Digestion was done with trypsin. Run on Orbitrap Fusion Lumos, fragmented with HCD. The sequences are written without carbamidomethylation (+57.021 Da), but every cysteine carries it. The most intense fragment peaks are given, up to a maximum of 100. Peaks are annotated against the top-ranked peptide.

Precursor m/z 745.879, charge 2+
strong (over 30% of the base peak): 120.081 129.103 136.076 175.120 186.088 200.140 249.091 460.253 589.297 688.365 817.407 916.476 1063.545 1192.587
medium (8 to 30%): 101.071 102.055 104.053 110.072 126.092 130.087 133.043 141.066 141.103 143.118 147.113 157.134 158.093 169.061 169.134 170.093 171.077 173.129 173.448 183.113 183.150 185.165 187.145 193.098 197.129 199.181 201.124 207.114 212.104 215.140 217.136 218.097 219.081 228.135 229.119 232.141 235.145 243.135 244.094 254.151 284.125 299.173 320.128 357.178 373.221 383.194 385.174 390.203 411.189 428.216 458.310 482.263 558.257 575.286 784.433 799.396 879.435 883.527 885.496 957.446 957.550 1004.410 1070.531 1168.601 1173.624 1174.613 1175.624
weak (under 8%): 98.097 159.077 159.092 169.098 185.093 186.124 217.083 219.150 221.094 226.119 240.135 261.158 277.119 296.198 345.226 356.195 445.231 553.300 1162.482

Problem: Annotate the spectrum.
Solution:
* 186.088 = b2
* 817.407 = y7
* 916.476 = y8
* 1063.545 = y9
* 460.253 = y4
* 120.081 = Imm-F
* 688.365 = y6
* 1192.587 = y10
* 589.297 = y5
* 175.120 = y1
* 299.173 = b3
* 169.061 = b2-NH3
* 428.216 = b4
* 373.221 = y3
* 390.203 = int(IEF)
* 357.178 = int(NIE)
* 411.189 = b4-NH3
* 158.093 = a2
* 102.055 = Imm-E
* 799.396 = y7-H2O
* 558.257 = b5-NH3
* 575.286 = b5
* 356.195 = y3-NH3

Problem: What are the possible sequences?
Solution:
1. ANIEFVEVESPTR: 0.99

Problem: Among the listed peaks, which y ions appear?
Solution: y1, y3, y4, y5, y6, y7, y8, y9 and y10.

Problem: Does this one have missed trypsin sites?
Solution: None present.